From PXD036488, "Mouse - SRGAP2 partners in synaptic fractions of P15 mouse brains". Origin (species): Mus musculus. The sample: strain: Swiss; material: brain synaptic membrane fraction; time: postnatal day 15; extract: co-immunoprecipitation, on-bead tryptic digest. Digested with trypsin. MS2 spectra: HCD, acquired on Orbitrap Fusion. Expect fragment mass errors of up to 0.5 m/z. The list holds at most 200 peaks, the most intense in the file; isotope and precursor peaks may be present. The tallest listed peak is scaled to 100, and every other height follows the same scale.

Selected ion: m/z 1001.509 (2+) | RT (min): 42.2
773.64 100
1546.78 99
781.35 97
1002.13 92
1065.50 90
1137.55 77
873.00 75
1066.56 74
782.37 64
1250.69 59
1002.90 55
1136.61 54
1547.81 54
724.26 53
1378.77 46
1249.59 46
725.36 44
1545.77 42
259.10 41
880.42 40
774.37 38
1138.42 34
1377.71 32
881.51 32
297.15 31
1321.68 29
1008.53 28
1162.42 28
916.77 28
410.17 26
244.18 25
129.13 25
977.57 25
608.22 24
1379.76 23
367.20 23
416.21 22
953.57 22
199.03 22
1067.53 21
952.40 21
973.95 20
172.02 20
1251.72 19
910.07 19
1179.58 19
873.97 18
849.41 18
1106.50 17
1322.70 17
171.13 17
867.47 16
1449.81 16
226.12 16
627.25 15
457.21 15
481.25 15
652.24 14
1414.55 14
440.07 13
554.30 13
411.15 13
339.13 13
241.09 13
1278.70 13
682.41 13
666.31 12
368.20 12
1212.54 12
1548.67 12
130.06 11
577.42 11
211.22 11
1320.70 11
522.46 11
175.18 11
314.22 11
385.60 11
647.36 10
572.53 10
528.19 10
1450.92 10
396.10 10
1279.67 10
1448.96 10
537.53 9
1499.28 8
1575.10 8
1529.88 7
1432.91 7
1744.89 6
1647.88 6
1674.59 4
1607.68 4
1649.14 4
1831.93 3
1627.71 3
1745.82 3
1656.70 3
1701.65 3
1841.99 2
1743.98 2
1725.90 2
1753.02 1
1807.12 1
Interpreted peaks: y1 (175.18), y4 (416.21), y7 (627.25), y8 (724.26), y9 (781.35), y10 (880.42), y12 (1008.53), y13 (1065.50), y14 (1136.61), y15 (1249.59), y16 (1320.70), y17 (1377.71), y19 (1545.77), y19^2 (773.64), b2 (172.02), b3 (259.10), b5 (457.21), b6 (554.30), b8 (682.41), b16 (1278.70), b19 (1529.88), y2-H2O (244.18), y21-H2O (1725.90), b3-H2O (241.09), b4-NH3 (339.13), b5-NH3 (440.07), b7-NH3 (608.22), b10-NH3 (849.41), y9 13C (782.37), y13 13C (1066.56), b16 13C (1279.67)
Proposed peptide: NGSPTPAGALAGGAVGPPGGPGSR (99%)
Modifications: none; Chemical formula: C84H136N28O29; Monoisotopic mass: 2001.0028 Da; Matched intensity: 40%; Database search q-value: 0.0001; From protein: Protein FAM117B (Fam117b, Q3U3E2); Taxon: Mus musculus; Order taken from the database: N1-G2, P4-T5, G13-A14, P18-G19, P21-S23